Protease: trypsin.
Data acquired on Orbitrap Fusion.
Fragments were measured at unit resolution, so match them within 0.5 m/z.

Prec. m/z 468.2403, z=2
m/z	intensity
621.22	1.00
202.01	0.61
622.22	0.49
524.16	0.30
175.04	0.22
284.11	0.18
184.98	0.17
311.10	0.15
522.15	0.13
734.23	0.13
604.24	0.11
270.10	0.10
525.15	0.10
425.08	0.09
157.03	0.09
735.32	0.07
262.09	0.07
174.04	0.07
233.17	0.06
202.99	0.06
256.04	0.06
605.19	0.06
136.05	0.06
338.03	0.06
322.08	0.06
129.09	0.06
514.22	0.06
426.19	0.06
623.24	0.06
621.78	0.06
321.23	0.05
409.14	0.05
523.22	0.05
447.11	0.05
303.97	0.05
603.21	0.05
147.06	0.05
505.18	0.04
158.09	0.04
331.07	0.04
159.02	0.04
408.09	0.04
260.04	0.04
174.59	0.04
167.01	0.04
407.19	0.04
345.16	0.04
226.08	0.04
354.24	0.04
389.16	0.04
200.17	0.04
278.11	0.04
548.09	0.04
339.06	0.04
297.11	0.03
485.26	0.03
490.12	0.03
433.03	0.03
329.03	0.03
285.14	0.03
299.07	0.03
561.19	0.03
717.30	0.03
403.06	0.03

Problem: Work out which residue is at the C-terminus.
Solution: R (arginine).

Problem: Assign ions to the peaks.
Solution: y1 (175.04), y2 (338.03), y3 (524.16), y4 (621.22), y4++ (311.10), y5 (734.23), y6++ (425.08), b2 (202.01), y1-H2O (157.03), y4-NH3 (604.24), y5-NH3 (717.30), b2-NH3 (184.98), b3-H2O (297.11), a2 (174.04), immonium Y (136.05), y3 iso1 (525.15), y5 iso1 (735.32)

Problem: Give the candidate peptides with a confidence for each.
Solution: SNLPWYR
How sure: 99%

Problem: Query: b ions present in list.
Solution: b2.

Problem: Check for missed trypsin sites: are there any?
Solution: Zero missed sites.

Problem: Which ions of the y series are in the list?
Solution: y1, y2, y3, y4, y5 and y6.

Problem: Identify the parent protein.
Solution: Alpha/beta hydrolase fold (Tery_3781, Q10Y46), residues 137 to 143.